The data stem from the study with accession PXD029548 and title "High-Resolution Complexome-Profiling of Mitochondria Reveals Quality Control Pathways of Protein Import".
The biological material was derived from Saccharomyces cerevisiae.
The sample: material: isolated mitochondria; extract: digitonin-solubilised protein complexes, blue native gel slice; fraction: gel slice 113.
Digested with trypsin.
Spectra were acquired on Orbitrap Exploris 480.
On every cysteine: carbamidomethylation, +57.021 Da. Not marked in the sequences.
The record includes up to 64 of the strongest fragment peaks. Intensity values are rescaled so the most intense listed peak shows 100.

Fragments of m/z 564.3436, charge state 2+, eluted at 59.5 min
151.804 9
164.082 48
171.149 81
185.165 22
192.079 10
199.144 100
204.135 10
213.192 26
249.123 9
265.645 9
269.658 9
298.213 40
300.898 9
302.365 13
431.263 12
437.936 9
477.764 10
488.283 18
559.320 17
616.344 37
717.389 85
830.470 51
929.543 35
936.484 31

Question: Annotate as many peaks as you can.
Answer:
y2 +GK: 204.135
y5 +GGL: 431.263
y6 +G: 488.283
y7 +A: 559.320
y8 +G: 616.344
y9 +T: 717.389
y10 +I: 830.470
y11 +V: 929.543
b2 +VV: 199.144
b3 +V: 298.213
a2: 171.149

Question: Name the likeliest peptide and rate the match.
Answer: VVVITGAGGGLGK
Probability: 0.99